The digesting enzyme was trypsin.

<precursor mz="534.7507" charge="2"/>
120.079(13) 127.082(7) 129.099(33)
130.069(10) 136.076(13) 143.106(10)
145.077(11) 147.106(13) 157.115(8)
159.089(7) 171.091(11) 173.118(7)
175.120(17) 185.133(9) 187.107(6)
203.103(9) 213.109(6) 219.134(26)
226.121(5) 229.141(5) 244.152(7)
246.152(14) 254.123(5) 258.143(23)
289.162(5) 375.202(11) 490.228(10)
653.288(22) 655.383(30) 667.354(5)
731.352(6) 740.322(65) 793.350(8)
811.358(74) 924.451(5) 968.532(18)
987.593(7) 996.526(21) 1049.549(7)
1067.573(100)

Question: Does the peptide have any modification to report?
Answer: The answer is no.

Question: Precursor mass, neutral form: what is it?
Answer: Applying (m/z − 1.00728) × 2 yields 1067.487 Da.

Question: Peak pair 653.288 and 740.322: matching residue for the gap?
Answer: The step is 87.034; serine (S) has residue mass 87.032 and matches it.

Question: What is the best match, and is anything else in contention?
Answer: {"SGLASYDEAR": 0.99}

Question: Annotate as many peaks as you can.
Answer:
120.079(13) [none] 127.082(7) [none] 129.099(33) [none]
130.069(10) [none] 136.076(13) [Y immonium] 143.106(10) [none]
145.077(11) [none] 147.106(13) [none] 157.115(8) [none]
159.089(7) [none] 171.091(11) [none] 173.118(7) [none]
175.120(17) [y_1] 185.133(9) [none] 187.107(6) [none]
203.103(9) [none] 213.109(6) [none] 219.134(26) [none]
226.121(5) [none] 229.141(5) [none] 244.152(7) [none]
246.152(14) [y_2] 254.123(5) [none] 258.143(23) [b_3]
289.162(5) [none] 375.202(11) [y_3] 490.228(10) [y_4]
653.288(22) [y_5] 655.383(30) [none] 667.354(5) [none]
731.352(6) [none] 740.322(65) [y_6] 793.350(8) [y_7-H2O]
811.358(74) [y_7] 924.451(5) [y_8] 968.532(18) [none]
987.593(7) [none] 996.526(21) [none] 1049.549(7) [none]
1067.573(100) [none]